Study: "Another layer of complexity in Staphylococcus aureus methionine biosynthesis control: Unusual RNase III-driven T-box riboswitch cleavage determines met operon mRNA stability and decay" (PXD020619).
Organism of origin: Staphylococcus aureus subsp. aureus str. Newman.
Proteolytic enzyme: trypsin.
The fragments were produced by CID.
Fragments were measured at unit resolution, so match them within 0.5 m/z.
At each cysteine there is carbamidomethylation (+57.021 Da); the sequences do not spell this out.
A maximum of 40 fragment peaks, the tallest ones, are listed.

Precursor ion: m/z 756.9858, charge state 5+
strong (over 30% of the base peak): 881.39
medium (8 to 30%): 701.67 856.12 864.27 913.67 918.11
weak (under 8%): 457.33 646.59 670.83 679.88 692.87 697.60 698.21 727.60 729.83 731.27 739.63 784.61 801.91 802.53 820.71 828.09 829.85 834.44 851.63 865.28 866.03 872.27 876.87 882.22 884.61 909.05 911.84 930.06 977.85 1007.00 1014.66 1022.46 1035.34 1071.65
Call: LFTSESVTEGHPDKIADQVSDAILDAILKDDPNAR
Estimated confidence: very likely, 90%
Close rivals: n/a
Molecular formula: C163H262N44O59
Monoisotopic mass: 3779.8854 Da
Share of listed intensity explained: 15%
Backbone bonds with an ion: 8 of 34
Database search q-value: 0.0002
Protein's organism: Staphylococcus aureus
Neutral mass: 3779.893 Da
Order not fixed by the main ion series: L1-E9, G10-A16, S20-A22, L24-D31, P32-R35
Explained peaks: 457.33 y(4) | 670.83 y(12)++ | 727.60 y(13)++ | 864.27 y(16)++ | 913.67 y(17)++ | 930.06 y(26)+++ | 977.85 y(18)++ | 1035.34 y(19)++